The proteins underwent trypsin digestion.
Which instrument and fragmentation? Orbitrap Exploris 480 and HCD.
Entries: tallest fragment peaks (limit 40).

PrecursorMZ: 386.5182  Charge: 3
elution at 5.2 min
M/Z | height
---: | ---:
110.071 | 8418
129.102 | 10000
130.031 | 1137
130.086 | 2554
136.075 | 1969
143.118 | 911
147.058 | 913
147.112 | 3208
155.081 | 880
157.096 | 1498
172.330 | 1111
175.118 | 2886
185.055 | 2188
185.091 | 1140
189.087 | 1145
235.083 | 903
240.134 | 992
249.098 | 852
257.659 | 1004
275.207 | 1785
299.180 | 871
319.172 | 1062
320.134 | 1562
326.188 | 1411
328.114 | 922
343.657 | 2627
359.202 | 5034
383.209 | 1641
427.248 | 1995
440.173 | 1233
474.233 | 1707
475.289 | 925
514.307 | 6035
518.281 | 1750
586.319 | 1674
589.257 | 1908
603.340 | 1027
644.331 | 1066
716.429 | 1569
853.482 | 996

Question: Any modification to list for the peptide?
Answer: No, there is none to report.

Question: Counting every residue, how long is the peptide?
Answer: 9 residues.

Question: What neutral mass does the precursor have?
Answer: It is 1156.533 Da, since (m/z − 1.00728) × 3 gives that value.

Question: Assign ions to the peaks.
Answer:
- y1 +R, 175.118
- y4 +PNK, 514.307
- y4++, 257.659
- y5++ +H, 326.188
- y6++ +N, 383.209
- imm. H, 110.071
- imm. Y, 136.075

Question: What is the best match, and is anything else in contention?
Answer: {"DNYNHPNKR": "98%"}

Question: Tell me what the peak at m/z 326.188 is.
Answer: m/z 326.188 = y5++; the last 5 residues (HPNKR), charge 2+.